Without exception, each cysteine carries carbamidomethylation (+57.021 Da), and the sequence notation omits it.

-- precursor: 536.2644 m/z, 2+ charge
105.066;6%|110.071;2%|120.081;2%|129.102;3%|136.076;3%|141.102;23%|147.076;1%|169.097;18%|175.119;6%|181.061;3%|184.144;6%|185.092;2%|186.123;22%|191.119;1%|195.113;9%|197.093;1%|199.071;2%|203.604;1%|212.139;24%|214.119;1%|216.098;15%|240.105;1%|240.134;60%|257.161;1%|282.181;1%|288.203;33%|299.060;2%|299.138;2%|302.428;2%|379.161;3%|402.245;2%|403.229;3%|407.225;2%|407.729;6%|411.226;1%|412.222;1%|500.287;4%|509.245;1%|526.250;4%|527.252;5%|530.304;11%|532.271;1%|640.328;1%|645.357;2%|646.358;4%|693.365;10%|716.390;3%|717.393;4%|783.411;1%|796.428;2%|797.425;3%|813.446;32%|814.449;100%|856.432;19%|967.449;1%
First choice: SQYYGAGVAR
Match probability: 99%
Modified residues: none | Molecular formula: C47H70N14O15 | Calculated monoisotopic mass: 1070.5145 Da | Precursor mass error: -0.2 ppm | Bond coverage: 5 of 9 | Species: Homo sapiens | Precursor neutral mass: 1070.514 Da | Termini: one end was not made by the enzyme | Order not shown by the fragments: S1-Q2, G5-A6, G7-A9
Peak annotations: [(175.119, "y1 +R"), (402.245, "y4 +GVA"), (530.304, "y6 +GA"), (693.365, "y7 +Y"), (856.432, "y8 +Y"), (216.098, "b2 +SQ"), (379.161, "b3 +Y"), (199.071, "b2-NH3"), (136.076, "imm Y")]

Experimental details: Sample: Homo sapiens. The study profiles the synovial fluid proteome of patients with late-stage knee osteoarthritis (arthroplasty), early knee osteoarthritis (arthroscopy for degenerative meniscal tear) and deceased controls without knee osteoarthritis. It examines differential expression and protein co-expression across the groups. Samples were measured mainly by data-independent acquisition, with some data-dependent runs. Experimental condition: material: synovial fluid; clinical group: knee osteoarthritis. For digestion, trypsin was used. MS instrument: Q Exactive HF-X | fragmentation: HCD.